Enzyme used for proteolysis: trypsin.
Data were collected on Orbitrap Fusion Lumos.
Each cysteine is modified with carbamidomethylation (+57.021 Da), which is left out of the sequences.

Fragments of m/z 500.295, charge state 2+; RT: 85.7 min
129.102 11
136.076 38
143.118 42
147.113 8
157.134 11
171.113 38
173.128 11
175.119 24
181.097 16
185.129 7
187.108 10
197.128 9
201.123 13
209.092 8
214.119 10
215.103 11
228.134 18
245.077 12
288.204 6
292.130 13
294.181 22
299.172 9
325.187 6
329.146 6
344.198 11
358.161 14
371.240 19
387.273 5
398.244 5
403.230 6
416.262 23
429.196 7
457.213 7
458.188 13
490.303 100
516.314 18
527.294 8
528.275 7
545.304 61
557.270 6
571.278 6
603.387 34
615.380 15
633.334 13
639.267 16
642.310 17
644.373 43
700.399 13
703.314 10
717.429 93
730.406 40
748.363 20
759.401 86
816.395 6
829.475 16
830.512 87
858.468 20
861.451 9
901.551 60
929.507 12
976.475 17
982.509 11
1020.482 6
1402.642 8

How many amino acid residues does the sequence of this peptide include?
9 residues in total.

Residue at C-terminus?
Arginine (R).

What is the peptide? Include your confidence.
- GLVDVIIDR 0.99

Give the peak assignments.
143.118: a2, 171.113: b2, 175.119: y1, 403.230: y3, 516.314: y4, 615.380: y5, 730.406: y6, 829.475: y7
Further peaks fit a co-eluting peptide: NVDELAVDVEQLR (3+, m/z 500.59): 214.119: b2, 288.204: y2, 329.146: b3, 416.262: y3, 458.188: b4, 545.304: y4, 642.310: b6, 644.373: y5, 759.401: y6, 858.468: y7, 929.507: y8